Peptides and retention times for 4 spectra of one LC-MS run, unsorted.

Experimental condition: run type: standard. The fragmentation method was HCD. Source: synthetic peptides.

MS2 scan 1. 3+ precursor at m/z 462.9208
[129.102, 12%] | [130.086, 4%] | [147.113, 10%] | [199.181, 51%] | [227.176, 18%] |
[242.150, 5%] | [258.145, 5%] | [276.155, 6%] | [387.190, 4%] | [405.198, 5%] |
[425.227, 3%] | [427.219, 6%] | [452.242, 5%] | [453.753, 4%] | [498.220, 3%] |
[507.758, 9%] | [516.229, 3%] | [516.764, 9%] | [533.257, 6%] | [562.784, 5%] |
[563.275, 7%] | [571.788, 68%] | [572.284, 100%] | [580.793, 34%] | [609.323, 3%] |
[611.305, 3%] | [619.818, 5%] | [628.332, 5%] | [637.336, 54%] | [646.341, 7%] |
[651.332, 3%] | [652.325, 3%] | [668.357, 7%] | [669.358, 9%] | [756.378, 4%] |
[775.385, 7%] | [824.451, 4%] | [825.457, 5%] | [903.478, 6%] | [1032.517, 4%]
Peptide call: LLQEKELQEEK [confident, 99%]
Ion assignments: [(147.113, "y1 +K"), (276.155, "y2 +E"), (405.198, "y3 +E"), (533.257, "y4 +Q"), (646.341, "y5 +L"), (775.385, "y6 +E"), (903.478, "y7 +K"), (452.242, "y7++"), (1032.517, "y8 +E"), (516.764, "y8++"), (580.793, "y9++ +Q"), (637.336, "y10++ +L"), (425.227, "y10+++"), (227.176, "b2 +LL"), (129.102, "y1-H2O"), (130.086, "y1-NH3"), (258.145, "y2-H2O"), (387.190, "y3-H2O"), (516.229, "y4-NH3"), (628.332, "y5-H2O"), (507.758, "y8-H2O++"), (571.788, "y9-H2O++"), (572.284, "y9-NH3++"), (199.181, "a2"), (242.150, "int. LQ")]
Recorded at 22.2 min

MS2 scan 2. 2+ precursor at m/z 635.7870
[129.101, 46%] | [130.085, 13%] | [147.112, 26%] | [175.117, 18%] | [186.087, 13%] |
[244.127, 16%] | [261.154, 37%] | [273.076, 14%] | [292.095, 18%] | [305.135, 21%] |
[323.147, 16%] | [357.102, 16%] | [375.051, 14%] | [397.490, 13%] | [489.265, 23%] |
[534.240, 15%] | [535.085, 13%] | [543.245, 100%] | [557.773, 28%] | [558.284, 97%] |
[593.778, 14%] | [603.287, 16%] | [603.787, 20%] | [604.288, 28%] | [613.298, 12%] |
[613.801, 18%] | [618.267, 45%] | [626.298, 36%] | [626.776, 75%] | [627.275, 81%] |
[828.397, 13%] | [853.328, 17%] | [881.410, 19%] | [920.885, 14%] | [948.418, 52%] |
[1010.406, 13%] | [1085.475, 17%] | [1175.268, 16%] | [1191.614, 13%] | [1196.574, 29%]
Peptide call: GQHSQEDVENK [confident, 99%]
Ion assignments: [(147.112, "y1 +K"), (261.154, "y2 +N"), (489.265, "y4 +VE"), (604.288, "y5 +D"), (948.418, "y8 +SQE"), (1085.475, "y9 +H"), (543.245, "y9++"), (186.087, "b2 +GQ"), (323.147, "b3 +H"), (1010.406, "b9"), (129.101, "y1-H2O"), (130.085, "y1-NH3"), (244.127, "y2-NH3"), (534.240, "y9-H2O++"), (305.135, "b3-H2O"), (626.776, "p-H2O++"), (627.275, "p-NH3++")]
Recorded at 15.9 min

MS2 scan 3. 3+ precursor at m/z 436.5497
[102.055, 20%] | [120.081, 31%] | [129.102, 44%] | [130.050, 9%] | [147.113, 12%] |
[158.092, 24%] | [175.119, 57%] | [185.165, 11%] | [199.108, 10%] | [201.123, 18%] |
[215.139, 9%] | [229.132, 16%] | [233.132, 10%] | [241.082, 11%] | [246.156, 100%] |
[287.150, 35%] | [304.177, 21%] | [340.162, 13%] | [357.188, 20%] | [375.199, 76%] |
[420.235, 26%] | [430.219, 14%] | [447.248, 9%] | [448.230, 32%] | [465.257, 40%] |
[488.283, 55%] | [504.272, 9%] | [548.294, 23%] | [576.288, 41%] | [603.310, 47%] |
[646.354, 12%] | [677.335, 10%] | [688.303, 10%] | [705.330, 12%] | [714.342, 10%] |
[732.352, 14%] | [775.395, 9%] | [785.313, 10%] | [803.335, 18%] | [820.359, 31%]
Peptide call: FRGSQEDLEAR [confident, 99%]
Ion assignments: [(175.119, "y1 +R"), (246.156, "y2 +A"), (375.199, "y3 +E"), (488.283, "y4 +L"), (603.310, "y5 +D"), (732.352, "y6 +E"), (304.177, "b2 +FR"), (448.230, "b4 +GS"), (576.288, "b5 +Q"), (705.330, "b6 +E"), (820.359, "b7 +D"), (158.092, "y1-NH3"), (229.132, "y2-NH3"), (357.188, "y3-H2O"), (714.342, "y6-H2O"), (287.150, "b2-NH3"), (430.219, "b4-H2O"), (688.303, "b6-NH3"), (803.335, "b7-NH3"), (420.235, "a4"), (548.294, "a5"), (677.335, "a6"), (102.055, "imm. E"), (120.081, "imm. F")]
Recorded at 18.4 min

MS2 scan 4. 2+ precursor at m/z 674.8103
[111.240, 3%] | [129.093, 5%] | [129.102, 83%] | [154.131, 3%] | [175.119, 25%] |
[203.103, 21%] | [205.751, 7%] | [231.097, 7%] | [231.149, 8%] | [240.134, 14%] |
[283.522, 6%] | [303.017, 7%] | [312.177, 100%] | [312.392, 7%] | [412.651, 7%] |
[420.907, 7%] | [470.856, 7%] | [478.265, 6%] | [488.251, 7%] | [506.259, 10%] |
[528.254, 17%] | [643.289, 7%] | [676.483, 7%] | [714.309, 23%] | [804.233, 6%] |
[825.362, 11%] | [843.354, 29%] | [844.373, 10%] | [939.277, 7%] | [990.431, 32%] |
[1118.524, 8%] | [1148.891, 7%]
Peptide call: TEKFEADTDHR [confident, 99%]
Ion assignments: [(175.119, "y1 +R"), (312.177, "y2 +H"), (528.254, "y4 +TD"), (643.289, "y5 +D"), (714.309, "y6 +A"), (843.354, "y7 +E"), (990.431, "y8 +F"), (1118.524, "y9 +K"), (231.097, "b2 +TE"), (506.259, "b4 +KF"), (825.362, "y7-H2O"), (488.251, "b4-H2O"), (203.103, "a2"), (478.265, "a4")]
Recorded at 13.4 min